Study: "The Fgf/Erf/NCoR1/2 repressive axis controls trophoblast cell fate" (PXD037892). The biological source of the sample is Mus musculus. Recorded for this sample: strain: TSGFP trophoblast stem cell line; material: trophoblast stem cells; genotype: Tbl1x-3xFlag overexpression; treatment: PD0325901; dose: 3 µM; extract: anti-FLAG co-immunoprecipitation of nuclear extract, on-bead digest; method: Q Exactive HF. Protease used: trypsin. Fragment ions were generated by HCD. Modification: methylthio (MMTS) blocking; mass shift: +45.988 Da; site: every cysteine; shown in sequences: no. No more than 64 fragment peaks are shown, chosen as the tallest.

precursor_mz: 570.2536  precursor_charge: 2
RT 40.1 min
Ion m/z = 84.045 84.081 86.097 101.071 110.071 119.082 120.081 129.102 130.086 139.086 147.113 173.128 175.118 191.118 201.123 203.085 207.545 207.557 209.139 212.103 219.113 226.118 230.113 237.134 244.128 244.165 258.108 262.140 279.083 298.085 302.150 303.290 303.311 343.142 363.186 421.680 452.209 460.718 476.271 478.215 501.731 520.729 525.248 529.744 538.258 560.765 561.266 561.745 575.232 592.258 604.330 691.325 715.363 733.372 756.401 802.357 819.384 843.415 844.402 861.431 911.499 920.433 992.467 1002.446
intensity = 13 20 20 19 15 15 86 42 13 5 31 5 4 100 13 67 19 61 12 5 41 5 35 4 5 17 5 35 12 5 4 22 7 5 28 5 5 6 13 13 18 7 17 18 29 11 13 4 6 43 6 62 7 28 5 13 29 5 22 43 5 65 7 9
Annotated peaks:
84.045 immonium E-H2O
84.081 immonium K-NH3
86.097 immonium L/I
101.071 immonium Q
129.102 y1-H2O
130.086 y1-NH3
147.113 y1
244.128 y2-H2O
262.140 y2
279.083 b2
343.142 b3-CH4SO
363.186 y3
476.271 y4
538.258 precursor-CH4SO 2+
561.745 precursor-NH3 2+
604.330 y5
715.363 y6-H2O
733.372 y6
843.415 y7-H2O
844.402 y7-NH3
861.431 y7
992.467 y8
Peptide: M[+15.9949]MQEQITDK (confidence 80%); or MM[+15.9949]QEQITDK (confidence 10%)
Neutral mass: 1138.493 Da